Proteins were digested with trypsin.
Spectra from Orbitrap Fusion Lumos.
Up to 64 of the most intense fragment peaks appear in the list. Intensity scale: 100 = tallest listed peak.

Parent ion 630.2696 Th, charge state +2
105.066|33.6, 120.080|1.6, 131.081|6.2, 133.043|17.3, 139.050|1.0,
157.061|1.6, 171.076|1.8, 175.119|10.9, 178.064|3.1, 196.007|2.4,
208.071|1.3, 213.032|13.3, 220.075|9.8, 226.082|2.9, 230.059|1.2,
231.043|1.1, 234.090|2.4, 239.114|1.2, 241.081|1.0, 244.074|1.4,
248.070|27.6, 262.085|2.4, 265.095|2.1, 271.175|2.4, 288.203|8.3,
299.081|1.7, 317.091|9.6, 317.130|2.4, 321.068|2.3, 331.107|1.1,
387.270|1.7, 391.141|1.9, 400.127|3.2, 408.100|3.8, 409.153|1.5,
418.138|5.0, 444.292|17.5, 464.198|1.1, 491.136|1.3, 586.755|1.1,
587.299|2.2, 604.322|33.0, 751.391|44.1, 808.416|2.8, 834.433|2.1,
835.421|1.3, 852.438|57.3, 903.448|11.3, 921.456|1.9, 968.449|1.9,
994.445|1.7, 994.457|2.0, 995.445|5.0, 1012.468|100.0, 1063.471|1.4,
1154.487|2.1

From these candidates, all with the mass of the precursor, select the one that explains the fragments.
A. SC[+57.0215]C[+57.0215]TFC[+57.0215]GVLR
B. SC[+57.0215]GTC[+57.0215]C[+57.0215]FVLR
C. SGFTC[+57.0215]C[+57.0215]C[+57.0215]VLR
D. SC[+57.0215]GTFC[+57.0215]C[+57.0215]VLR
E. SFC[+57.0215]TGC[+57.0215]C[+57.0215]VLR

SC[+57.0215]C[+57.0215]TFC[+57.0215]GVLR, labeled A. Count of matched b and y ions: 11 for A, 6 for B, 4 for C, 6 for D and 4 for E.

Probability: 0.99
Marked peaks: imm. F 120.08, imm. C(cam) 133.04, y(1)+ 175.12, a(2)+ 220.08, b(2)-H2O+ 230.06, int C[+57.0215]T-CO 234.09, int C[+57.0215]T-H2O 244.07, b(2)+ 248.07, int C[+57.0215]T 262.09, y(2)-NH3+ 271.18, y(2)+ 288.20, int C[+57.0215]GV 317.13, int C[+57.0215]C[+57.0215] 321.07, y(3)+ 387.27, int C[+57.0215]TF-H2O 391.14, b(3)+ 408.10, int C[+57.0215]TF 409.15, y(4)+ 444.29, int FC[+57.0215]GV 464.20, b(4)-H2O+ 491.14, y(9)++ 586.76, y(5)-NH3+ 587.30, y(5)+ 604.32, y(6)+ 751.39, y(7)-H2O+ 834.43, y(7)+ 852.44, y(8)-H2O+ 994.46, y(8)-NH3+ 995.45, y(8)+ 1012.47, y(9)-H2O+ 1154.49